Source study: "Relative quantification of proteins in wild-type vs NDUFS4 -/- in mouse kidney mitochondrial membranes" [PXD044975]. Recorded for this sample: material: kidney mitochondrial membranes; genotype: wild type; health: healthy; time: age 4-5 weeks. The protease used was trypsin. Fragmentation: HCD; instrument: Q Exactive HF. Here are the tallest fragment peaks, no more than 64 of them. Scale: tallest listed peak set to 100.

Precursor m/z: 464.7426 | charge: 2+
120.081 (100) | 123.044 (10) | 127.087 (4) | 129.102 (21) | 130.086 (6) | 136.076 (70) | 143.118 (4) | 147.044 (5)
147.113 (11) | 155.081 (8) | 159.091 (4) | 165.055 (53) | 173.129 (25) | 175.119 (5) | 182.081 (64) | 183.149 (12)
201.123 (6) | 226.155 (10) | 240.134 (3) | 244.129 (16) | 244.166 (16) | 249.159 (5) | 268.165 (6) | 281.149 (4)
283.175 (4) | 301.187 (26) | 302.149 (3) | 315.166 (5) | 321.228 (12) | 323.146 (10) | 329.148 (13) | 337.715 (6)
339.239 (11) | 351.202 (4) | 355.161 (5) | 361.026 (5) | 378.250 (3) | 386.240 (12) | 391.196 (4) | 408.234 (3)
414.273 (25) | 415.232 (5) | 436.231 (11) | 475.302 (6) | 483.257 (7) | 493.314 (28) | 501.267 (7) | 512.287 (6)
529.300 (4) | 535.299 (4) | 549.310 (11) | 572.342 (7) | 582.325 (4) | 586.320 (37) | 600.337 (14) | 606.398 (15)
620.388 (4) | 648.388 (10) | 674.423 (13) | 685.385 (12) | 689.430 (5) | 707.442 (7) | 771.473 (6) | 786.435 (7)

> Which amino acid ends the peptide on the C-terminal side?
The residue is tyrosine (Y).

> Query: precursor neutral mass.
Neutral mass: 927.471 Da; formula: (m/z − 1.00728) × 2.

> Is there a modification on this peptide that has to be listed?
None to report.

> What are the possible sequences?
KDAVSVFY
Probability: 0.98

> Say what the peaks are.
120.081 = immonium F, 136.076 = immonium Y, 182.081 = y1, 244.129 = b2, 315.166 = b3, 329.148 = y2, 483.257 = b5-H2O, 501.267 = b5, 572.342 = a6, 582.325 = b6-H2O, 600.337 = b6

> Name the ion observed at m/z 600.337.
m/z: 600.337 | Ion: b6 | Description: the first 6 residues (KDAVSV), charge 1+